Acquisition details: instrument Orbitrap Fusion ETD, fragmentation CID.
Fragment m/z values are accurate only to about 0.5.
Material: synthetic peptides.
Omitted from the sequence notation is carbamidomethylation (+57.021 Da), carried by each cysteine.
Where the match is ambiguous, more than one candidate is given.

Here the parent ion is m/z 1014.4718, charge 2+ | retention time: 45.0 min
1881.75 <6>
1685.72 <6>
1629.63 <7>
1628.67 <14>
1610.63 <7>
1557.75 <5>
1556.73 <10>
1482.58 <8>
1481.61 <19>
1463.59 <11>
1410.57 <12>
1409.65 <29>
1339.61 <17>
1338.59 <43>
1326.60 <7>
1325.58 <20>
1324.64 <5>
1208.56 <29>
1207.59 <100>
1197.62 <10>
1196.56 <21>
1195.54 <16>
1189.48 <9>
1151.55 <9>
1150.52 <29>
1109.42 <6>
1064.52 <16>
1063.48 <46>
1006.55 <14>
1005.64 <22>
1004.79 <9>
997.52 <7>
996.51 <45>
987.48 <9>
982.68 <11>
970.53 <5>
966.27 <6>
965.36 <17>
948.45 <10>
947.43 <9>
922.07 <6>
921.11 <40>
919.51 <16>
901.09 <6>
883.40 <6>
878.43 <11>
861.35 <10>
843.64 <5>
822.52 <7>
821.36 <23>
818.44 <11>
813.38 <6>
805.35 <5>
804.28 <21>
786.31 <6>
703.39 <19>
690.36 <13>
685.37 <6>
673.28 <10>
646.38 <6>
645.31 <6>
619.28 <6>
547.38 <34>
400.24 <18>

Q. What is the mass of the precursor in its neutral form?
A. 2026.929 Da, obtained as 2 × (m/z − 1.00728).

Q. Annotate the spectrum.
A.
| m/z | ion |
|---|---|
| 400.24 | y4+ |
| 547.38 | y5+ |
| 646.38 | y6+ |
| 703.39 | y7+ |
| 818.44 | y8+ |
| 919.51 | y9+ |
| 1006.55 | y10+ |
| 1063.48 | y11+ |
| 1150.52 | y12+ |
| 1207.59 | y13+ |
| 1338.59 | y14+ |
| 1409.65 | y15+ |
| 1556.73 | y16+ |
| 901.09 | y18++ |
| 619.28 | b5+ |
| 690.36 | b6+ |
| 821.36 | b7+ |
| 878.43 | b8+ |
| 965.36 | b9+ |
| 1109.42 | b11+ |
| 1325.58 | b13+ |
| 1481.61 | b15+ |
| 1628.67 | b16+ |
| 1881.75 | b19+ |
| 685.37 | y7-H2O+ |
| 1189.48 | y13-H2O+ |
| 673.28 | b6-NH3+ |
| 804.28 | b7-NH3+ |
| 861.35 | b8-NH3+ |
| 947.43 | b9-H2O+ |
| 1463.59 | b15-H2O+ |
| 1610.63 | b16-H2O+ |
| 948.45 | b9-NH3+ or y19-H2O++ |
| 1005.64 | parent-H2O++ |
| 805.35 | b7-NH3+ M+1 |
| 822.52 | b7+ M+1 |
| 966.27 | b9+ M+1 |
| 1064.52 | y11+ M+1 |
| 1151.55 | y12+ M+1 |
| 1208.56 | y13+ M+1 |
| 1326.60 | b13+ M+1 |
| 1339.61 | y14+ M+1 |
| 1410.57 | y15+ M+1 |
| 1482.58 | b15+ M+1 |
| 1557.75 | y16+ M+1 |
| 1629.63 | b16+ M+1 |

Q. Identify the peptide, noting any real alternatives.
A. NLDEFAMGSGSTDGVFGPVK
Confidence in the match: almost certain, 99%

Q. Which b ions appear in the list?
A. b5, b6, b7, b8, b9, b11, b13, b15, b16 and b19.

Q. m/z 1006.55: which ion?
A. m/z 1006.55 is y10+: the last 10 residues (STDGVFGPVK), charge 1+.